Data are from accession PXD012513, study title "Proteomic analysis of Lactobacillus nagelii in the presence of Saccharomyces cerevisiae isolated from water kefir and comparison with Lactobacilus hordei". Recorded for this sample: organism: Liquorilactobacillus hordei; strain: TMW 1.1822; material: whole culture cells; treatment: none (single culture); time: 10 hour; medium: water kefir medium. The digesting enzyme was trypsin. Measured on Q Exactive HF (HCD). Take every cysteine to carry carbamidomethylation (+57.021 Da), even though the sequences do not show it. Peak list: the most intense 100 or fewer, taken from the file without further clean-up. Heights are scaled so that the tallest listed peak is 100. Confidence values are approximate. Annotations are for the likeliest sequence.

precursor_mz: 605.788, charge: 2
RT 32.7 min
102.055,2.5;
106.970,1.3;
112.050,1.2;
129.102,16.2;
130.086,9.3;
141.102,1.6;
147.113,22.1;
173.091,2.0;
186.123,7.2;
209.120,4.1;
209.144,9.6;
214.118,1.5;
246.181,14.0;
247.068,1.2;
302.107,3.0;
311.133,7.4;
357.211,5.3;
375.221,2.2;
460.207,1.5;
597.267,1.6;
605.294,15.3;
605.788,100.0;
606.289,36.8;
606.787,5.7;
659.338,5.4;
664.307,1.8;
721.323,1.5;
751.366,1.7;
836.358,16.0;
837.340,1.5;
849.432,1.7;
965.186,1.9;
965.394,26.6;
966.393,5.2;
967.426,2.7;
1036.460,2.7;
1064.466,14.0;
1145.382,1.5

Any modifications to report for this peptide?
No.

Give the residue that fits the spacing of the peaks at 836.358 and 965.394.
They sit 129.036 apart, and that matches glutamate (E) (residue mass 129.043).

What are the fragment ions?
- Imm-E, 102.055
- y1-18, 129.102
- y1-17, 130.086
- y1, 147.113
- y2, 246.181
- y3-18, 357.211
- y3, 375.221
- b4, 460.207
- p-17(2+), 597.267
- p(2+), 605.788
- p(2+) isotope, 606.289
- p(2+) 2nd isotope, 606.787
- b6, 664.307
- b7, 721.323
- y7, 751.366
- b8, 836.358
- b9, 965.394
- b9 isotope, 966.393
- y9, 967.426
- b10, 1064.466

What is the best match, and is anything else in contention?
SRSEGFGDEVK
Conf.: almost certain, 99%